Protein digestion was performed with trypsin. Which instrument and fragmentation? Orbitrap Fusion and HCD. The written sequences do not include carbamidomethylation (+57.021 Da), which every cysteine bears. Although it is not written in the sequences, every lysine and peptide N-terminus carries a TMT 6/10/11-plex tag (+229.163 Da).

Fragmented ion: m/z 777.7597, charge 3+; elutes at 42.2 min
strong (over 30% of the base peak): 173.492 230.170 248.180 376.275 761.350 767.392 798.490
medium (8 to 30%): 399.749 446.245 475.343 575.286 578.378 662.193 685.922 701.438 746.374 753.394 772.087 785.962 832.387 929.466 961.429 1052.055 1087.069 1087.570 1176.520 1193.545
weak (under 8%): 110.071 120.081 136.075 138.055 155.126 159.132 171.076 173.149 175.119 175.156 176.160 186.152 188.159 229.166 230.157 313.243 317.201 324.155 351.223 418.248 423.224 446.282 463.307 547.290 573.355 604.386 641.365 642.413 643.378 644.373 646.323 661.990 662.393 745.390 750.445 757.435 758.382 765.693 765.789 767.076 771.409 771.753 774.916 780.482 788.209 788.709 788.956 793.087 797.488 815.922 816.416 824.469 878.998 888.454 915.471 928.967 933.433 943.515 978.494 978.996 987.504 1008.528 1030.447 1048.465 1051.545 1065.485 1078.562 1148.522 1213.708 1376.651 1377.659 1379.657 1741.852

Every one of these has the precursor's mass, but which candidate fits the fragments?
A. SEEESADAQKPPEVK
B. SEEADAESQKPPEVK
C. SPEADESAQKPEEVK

It is B, SEEADAESQKPPEVK.

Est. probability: 99%
Fragment matches:
m/z 798.49: y5
m/z 230.17: whole tag
m/z 767.39: b10(2+)
m/z 761.35: b5
m/z 376.28: y1
m/z 701.44: y4
m/z 475.34: y2
m/z 961.43: b7
m/z 575.29: b3
m/z 399.75: y5(2+)
m/z 785.96: y10(2+)
m/z 578.38: y6(2+)
m/z 685.92: y8(2+)
m/z 772.09: precursor-NH3(3+)
m/z 446.25: b2
m/z 929.47: b13(2+) 13C
m/z 832.39: b6
m/z 1176.52: b9
m/z 604.39: y3
m/z 646.32: b4
m/z 928.97: b13(2+)
m/z 317.20: b1
m/z 771.75: precursor-H2O(3+)
m/z 979.00: b14(2+) 13C
m/z 879.00: y12(2+)
m/z 351.22: y4(2+)
m/z 418.25: a2
m/z 324.16: internal PPE
m/z 573.36: internal SQK
m/z 933.43: a7
m/z 1048.47: b8
m/z 1030.45: b8-H2O
m/z 1148.52: a9
m/z 642.41: y7(2+)
m/z 943.52: y13(2+)
m/z 780.48: y5-H2O
m/z 750.45: y9(2+)
m/z 815.92: b11(2+)
m/z 758.38: b10-H2O(2+)
m/z 978.49: b14(2+)
m/z 547.29: a3
m/z 423.22: internal PPEV